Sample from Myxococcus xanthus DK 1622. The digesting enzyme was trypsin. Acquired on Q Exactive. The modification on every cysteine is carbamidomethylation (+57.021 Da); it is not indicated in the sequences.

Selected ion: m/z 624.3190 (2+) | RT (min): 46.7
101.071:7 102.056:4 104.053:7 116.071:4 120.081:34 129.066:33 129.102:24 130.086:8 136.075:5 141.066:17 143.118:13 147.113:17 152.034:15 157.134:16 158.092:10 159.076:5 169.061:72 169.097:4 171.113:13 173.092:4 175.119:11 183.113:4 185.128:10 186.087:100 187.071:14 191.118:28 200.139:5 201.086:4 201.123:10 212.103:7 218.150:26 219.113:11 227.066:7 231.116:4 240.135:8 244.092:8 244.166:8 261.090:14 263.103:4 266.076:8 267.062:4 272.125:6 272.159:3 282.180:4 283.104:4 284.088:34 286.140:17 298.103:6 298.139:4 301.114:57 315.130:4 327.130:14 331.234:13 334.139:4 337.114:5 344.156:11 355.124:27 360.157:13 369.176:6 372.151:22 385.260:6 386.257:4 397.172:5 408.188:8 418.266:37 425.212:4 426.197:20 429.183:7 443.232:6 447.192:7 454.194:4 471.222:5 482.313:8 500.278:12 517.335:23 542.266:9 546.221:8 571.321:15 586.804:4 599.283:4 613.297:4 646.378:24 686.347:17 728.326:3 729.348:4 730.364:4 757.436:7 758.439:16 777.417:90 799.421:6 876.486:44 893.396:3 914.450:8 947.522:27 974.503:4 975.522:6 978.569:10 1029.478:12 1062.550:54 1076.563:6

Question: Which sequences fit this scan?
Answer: GQDAVMEVSLAK
P(correct): 99%

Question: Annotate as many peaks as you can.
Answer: 186.087: b2, 777.417: y7, 169.061: b2-NH3, 301.114: b3, 1062.550: y10, 876.486: y8, 418.266: y4, 284.088: b3-NH3, 947.522: y9, 355.124: b4-NH3, 218.150: y2, 129.102: y1-H2O, 646.378: y6, 517.335: y5, 372.151: b4, 147.113: y1, 286.140: int DAV, 157.134: int LA-CO, 261.090: int ME, 187.071: int DA, 171.113: int AV, 331.234: y3, 143.118: int AV-CO, 360.157: int VME, 344.156: a4, 201.123: y2-NH3, 185.128: int LA, 158.092: a2, 244.092: int QD, 130.086: y1-NH3, 104.053: M immonium, 101.071: Q immonium, 447.192: int MEVS, 159.076: int DA-CO, 471.222: b5, 200.139: y2-H2O, 454.194: b5-NH3, 283.104: b3-H2O, 231.116: int VM, 102.056: E immonium, 315.130: int QDA, 586.804: y11-H2O^2+, 272.159: int SLA
Another precursor seems to contribute: AFDDLDAPVER, 2+, precursor 624.30. Ions: 175.119: y1, 219.113: b2, 334.139: b3, 571.321: y5, 686.347: y6, 1029.478: y9